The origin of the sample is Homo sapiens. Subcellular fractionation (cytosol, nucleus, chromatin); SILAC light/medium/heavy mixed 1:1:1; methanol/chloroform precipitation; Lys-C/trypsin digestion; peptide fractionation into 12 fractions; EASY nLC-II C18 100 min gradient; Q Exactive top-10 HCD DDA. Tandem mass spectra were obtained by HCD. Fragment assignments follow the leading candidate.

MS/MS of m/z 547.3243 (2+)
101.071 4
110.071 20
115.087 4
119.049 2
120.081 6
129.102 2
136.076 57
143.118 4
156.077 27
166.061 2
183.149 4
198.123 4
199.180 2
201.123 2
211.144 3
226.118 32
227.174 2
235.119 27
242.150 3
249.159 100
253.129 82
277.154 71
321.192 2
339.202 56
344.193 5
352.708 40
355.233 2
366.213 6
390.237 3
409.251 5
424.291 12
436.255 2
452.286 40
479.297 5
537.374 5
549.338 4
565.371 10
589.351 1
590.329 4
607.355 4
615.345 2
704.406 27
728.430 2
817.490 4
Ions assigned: 101.071 -> imm Q, 110.071 -> imm H, 136.076 -> imm Y, 156.077 -> y1, 183.149 -> int. LP-CO, 198.123 -> int. PQ-CO, 199.180 -> int. LI-CO, 211.144 -> int. LP, 226.118 -> int. PQ, 227.174 -> int. LI, 235.119 -> y2-H2O, 242.150 -> int. QL, 249.159 -> a2, 253.129 -> y2, 277.154 -> b2, 339.202 -> int. LPQ, 344.193 -> y6-NH3++, 352.708 -> y6++, 355.233 -> int. QLI, 366.213 -> y3, 390.237 -> b3, 409.251 -> y7++, 452.286 -> int. LPQL, 479.297 -> y4, 549.338 -> int. PQLIP, 590.329 -> y5-NH3, 607.355 -> y5, 615.345 -> b5, 704.406 -> y6, 728.430 -> b6, 817.490 -> y7
Hits: {"LYLPQLIPH": "99%"}
Formula: C54H84N12O12 | Precursor mass error: +0.8 ppm | Backbone bonds with an ion: 7 of 8 | Stretches of unproven order: L1-Y2